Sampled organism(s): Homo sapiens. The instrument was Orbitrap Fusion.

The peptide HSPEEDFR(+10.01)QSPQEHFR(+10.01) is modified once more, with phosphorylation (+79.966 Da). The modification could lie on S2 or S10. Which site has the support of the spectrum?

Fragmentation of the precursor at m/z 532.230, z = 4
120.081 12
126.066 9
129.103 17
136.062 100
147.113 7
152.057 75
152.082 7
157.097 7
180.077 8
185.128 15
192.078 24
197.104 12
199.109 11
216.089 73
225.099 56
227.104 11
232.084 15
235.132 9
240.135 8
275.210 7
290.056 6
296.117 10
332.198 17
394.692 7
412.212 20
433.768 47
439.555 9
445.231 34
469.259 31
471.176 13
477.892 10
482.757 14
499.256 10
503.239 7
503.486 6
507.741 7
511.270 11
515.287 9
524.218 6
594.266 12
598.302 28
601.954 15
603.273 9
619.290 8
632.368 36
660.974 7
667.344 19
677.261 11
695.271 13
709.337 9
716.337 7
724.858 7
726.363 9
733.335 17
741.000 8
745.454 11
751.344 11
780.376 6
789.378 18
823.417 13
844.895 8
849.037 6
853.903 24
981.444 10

S10, not S2, is consistent with b2 at 225.099, y10+++ at 477.892 and b6 at 695.271. The modified residue is S10: HSPEEDFR(+10.01)QS(+79.97)PQEHFR(+10.01).

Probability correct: 99%
Peak identities: b2 = 225.10; y3 = 469.26; y4 = 598.30; y13-H3PO4++ = 853.90; y6++ = 412.21; y10-H3PO4++ = 667.34; y12-H3PO4++ = 789.38; y2 = 332.20; y1 = 185.13; y6 = 823.42; int(PEED) = 471.18; b6 = 695.27; a2 = 197.10; Imm-F = 120.08; b6-H2O = 677.26; y10+++ = 477.89; y3++ = 235.13; y5 = 726.36; b10-H3PO4++ = 603.27; y5-NH3 = 709.34; precursor-H3PO4++++ = 507.74; y11-H3PO4++ = 724.86; y10++ = 716.34